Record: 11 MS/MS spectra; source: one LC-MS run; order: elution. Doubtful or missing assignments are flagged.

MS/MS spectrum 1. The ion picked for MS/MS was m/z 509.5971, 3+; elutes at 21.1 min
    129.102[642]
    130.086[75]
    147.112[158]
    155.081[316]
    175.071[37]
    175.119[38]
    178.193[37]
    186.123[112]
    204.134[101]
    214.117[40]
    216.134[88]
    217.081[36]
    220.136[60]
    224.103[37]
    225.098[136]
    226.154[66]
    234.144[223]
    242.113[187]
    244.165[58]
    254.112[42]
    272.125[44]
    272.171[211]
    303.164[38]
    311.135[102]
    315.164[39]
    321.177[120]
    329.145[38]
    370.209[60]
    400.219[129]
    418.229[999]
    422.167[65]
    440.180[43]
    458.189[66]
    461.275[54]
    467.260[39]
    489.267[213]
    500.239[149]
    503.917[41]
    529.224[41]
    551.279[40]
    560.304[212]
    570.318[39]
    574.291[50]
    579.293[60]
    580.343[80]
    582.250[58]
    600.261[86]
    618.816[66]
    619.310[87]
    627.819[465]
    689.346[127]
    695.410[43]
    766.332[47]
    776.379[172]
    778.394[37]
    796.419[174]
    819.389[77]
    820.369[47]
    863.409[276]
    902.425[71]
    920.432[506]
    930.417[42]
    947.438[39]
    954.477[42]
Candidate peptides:
#1 SGKPPLQNN(deam)EKEGK - toss-up
#2 SGKPPLQN(deam)NEKEGK - toss-up
Peak identities for the leading candidate:
ion	m/z
y1-18	129.10
y1-17	130.09
y1	147.11
y2-18	186.12
y2	204.13
y3-18	315.16
b4	370.21
y4	461.28
b5	467.26
prec-17(3+)	503.92
y10(2+)	579.29
b6	580.34
y11-18(2+)	618.82
y11-17(2+)	619.31
y11(2+)	627.82
y7	819.39
y8-17	930.42
y8	947.44

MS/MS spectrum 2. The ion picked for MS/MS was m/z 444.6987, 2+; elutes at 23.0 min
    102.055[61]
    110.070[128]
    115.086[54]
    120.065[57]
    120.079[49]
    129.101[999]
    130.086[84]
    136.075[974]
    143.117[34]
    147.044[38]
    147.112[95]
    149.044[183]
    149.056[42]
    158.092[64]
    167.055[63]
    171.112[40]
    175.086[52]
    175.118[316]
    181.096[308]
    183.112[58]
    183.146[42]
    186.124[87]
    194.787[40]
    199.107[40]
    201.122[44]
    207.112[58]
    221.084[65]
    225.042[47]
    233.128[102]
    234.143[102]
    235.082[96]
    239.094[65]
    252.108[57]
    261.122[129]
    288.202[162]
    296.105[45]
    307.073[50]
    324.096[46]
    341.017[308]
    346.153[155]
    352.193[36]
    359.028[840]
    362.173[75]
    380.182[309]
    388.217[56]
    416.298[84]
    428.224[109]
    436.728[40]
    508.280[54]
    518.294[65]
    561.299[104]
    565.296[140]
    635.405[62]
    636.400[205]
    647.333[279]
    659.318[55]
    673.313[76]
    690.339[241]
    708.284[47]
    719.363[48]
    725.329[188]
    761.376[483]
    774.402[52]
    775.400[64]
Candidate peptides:
#1 YC(cam)GKPYT - likely
Peak identities:
ion	m/z
y1-18	102.06
y1	120.07
Imm-Y	136.08
a2	296.11
b2	324.10
internal C(cam)GK	346.15
y3-18	362.17
y3	380.18
y4	508.28
y5	565.30
y6	725.33

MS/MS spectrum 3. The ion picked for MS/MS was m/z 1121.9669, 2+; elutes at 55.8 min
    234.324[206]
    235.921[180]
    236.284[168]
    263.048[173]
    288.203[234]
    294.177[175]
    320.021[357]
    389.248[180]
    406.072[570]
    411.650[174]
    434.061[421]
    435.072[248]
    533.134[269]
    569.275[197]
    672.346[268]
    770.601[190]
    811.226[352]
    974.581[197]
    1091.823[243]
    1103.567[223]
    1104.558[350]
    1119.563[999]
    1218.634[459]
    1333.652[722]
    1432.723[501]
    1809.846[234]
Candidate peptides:
#1 NEHVDYVDVGGAYVGPTQNR + an iron(III) ion in place of three protons (+52.911 Da) (site open) - toss-up
Peak identities:
ion	m/z
internal E(fe)H	320.02
a3	406.07
b3	434.06
b4	533.13
y6	672.35
b6	811.23
y11	1119.56
y12	1218.63
y13	1333.65
y14	1432.72

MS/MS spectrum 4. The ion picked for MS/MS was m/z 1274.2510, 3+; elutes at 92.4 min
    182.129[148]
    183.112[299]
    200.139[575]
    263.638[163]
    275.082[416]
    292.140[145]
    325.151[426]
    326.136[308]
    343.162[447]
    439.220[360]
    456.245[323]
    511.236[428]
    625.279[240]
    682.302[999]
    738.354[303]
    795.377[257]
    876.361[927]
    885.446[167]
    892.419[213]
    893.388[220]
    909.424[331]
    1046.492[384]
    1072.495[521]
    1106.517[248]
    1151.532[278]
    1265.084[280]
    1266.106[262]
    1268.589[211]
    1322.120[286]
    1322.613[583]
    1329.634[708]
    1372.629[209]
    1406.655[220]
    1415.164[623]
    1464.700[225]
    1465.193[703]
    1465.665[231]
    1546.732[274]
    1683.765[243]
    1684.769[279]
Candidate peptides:
#1 QVDLC(cam)NYVSVNGATAHPH(cam)IENDGTVYNIGNC(cam)FGK - long shot
Peak identities:
ion	m/z
a2	200.14
internal C(cam)N	275.08
internal PH(cam)	292.14
b3-18	325.15
b3-17	326.14
b3	343.16
b4-17	439.22
b4	456.25
y4	511.24
y5	625.28
y6	682.30
y7	795.38
b7-17	876.36
b7	893.39
y8	909.42
y18(2+)	1046.49
y9	1072.50
y19-17(2+)	1106.52
y23(2+)	1265.08
prec-17(3+)	1268.59
y24(2+)	1322.12
y24(2+) iso1	1322.61
y12	1329.63
y26-17(2+)	1406.66
y26(2+)	1415.16
y27(2+)	1464.70
y27(2+) iso1	1465.19

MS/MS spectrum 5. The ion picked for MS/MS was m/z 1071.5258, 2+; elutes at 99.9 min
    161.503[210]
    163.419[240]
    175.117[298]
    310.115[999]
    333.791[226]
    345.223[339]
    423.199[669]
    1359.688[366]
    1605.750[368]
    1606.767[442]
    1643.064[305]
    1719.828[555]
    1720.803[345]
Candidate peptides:
#1 DGHLLMDGGYINNLPADVAR isolated at M+1 - very likely
Modifications: none | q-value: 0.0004
Peak identities:
ion	m/z
y1	175.12
b3	310.12
y3	345.22
b4	423.20
y13	1359.69
y15	1605.75

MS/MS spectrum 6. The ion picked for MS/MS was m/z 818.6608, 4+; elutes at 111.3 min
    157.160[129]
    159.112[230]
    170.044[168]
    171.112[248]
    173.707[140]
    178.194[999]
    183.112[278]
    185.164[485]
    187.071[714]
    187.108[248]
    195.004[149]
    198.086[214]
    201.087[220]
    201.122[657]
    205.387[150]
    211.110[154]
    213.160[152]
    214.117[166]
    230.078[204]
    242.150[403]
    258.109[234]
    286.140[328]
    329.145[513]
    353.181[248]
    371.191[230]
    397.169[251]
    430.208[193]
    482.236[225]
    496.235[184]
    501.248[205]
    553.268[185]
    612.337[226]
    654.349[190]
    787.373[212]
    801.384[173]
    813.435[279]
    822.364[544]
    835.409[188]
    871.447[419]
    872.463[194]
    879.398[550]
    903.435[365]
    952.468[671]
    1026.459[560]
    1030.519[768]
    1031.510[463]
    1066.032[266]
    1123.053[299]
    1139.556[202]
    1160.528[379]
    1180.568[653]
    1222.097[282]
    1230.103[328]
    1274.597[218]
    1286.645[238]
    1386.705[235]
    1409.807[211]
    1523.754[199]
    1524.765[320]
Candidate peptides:
#1 EVGEVSVLVN(deam)NAGVVSGHHLLEC(cam)PDELIER - likely
#2 EVGEVSVLVNN(deam)AGVVSGHHLLEC(cam)PDELIER - long shot
Peak identities for the leading candidate:
ion	m/z
a2	201.12
b2-18	211.11
b3	286.14
internal VN(deam)N	329.15
b4-18	397.17
b5-18	496.24
y21(3+)	787.37
b8	813.44
y7	871.45
y16(2+)	952.47
y18(2+)	1030.52
y19(2+)	1066.03
y20(2+)	1123.05
y9	1160.53
y21(2+)	1180.57
y22(2+)	1230.10
y23(2+)	1286.65
y11	1386.71
y12	1523.75
y12 iso1	1524.77

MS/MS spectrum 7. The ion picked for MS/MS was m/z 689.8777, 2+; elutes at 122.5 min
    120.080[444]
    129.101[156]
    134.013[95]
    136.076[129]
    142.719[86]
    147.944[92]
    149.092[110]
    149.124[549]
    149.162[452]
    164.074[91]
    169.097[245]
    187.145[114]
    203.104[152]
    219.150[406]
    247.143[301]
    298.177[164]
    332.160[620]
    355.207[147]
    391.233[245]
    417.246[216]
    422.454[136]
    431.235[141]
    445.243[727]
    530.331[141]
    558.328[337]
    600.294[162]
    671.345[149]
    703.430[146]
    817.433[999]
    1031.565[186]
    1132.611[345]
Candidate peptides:
#1 FVTTLPAFFHAK - very likely
Modifications: none | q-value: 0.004
Peak identities:
ion	m/z
Imm-F	120.08
y1-18	129.10
a2	219.15
b2	247.14
y3	355.21
internal PAFFH	600.29
y7	817.43
y9	1031.57
y10	1132.61

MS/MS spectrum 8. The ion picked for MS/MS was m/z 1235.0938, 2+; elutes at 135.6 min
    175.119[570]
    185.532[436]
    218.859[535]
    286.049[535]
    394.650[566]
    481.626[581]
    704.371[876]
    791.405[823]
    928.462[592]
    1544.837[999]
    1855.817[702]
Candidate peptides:
#1 DTGSGGSVTYFLQNLHSPFAVDR isolated at M+1 - toss-up
Peak identities:
ion	m/z
y1	175.12
y6	704.37
y7	791.41
y8	928.46

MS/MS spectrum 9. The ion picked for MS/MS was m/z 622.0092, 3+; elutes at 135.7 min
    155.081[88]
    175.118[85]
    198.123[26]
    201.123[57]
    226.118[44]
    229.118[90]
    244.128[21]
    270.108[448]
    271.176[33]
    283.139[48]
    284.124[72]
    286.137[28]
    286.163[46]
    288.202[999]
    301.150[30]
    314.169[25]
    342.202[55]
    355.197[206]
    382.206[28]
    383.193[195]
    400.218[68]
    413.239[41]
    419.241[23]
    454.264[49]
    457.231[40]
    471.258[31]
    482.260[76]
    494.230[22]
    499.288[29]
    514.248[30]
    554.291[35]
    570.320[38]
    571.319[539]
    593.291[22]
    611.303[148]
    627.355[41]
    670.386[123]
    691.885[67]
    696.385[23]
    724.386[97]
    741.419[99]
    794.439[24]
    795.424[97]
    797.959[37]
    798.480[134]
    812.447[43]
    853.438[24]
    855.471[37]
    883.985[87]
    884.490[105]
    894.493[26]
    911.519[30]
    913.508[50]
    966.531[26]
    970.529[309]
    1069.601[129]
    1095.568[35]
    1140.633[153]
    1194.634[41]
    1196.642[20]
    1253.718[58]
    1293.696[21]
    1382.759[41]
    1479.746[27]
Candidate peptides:
#1 PGDIVEIAVGDKVPADIR - near certain
Modifications: none | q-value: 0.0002
Peak identities:
ion	m/z
b2	155.08
y1	175.12
internal DI-28	201.12
internal DI	229.12
internal DK	244.13
b3	270.11
y2-17	271.18
internal PAD	284.12
internal GDI	286.14
y5(2+)	286.16
y2	288.20
internal GDK	301.15
internal EIA	314.17
internal IVE	342.20
a4	355.20
b4	383.19
internal VGDK	400.22
internal VEIA	413.24
a5	454.26
internal DIVE	457.23
b5	482.26
y5-17	554.29
y5	571.32
b6-18	593.29
b6	611.30
y6	670.39
y13(2+)	691.89
b7	724.39
y14(2+)	741.42
b8	795.42
y15(2+)	797.96
y7	798.48
y16(2+)	855.47
y17(2+)	883.99
y17(2+) iso1	884.49
b9	894.49
y8	913.51
y9	970.53
y10	1069.60
y11	1140.63
b12	1194.63
y12	1253.72
b13	1293.70
y13	1382.76

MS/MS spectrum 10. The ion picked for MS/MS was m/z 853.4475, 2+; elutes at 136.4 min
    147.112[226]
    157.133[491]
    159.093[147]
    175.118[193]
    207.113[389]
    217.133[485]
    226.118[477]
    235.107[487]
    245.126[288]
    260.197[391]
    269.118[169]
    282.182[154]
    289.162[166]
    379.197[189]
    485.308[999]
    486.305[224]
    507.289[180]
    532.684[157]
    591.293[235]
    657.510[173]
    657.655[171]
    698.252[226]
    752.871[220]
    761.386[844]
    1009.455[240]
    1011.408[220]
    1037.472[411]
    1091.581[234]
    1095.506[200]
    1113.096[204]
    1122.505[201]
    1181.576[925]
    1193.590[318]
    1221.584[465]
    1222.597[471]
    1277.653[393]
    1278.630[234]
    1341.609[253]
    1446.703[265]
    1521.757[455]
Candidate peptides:
#1 ALPFWNEEIVPQIK + a sodium ion in place of a proton (+21.982 Da) (site open) - very likely
Peak identities:
ion	m/z
y1	147.11
a2	157.13
Imm-W	159.09
internal PF-28	217.13
internal PQ	226.12
internal PF	245.13
y2	260.20
b3	282.18
y4	485.31
y12-17(2+)	752.87
y12(2+)	761.39
b8	1009.46
y9	1091.58
b9	1122.51
a10	1193.59
b10	1221.58
b10 iso1	1222.60
y10	1277.65
b12	1446.70
y12	1521.76

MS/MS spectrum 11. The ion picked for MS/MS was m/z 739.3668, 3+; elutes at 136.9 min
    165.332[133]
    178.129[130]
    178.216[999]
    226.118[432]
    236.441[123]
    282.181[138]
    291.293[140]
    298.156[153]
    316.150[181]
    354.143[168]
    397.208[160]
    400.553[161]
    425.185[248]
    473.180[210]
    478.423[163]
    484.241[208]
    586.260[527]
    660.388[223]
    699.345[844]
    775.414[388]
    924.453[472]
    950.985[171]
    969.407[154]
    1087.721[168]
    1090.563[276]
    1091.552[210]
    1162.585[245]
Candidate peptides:
#1 N(deam)GHYIIPQMADSLDLSELAK - very likely
Modifications: deamidation on N1 | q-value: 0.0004
Peak identities:
ion	m/z
internal DSL	316.15
b4	473.18
b5	586.26
y6	660.39
b6	699.35
y7	775.41
b8	924.45
y10	1090.56

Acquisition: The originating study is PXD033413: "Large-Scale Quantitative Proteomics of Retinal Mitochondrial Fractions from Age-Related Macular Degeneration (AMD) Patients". Organism of origin: Homo sapiens. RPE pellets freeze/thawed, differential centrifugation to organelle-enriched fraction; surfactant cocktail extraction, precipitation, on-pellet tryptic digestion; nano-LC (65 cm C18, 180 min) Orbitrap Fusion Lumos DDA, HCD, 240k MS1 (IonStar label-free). For digestion, trypsin was used. The instrument was Orbitrap Fusion Lumos.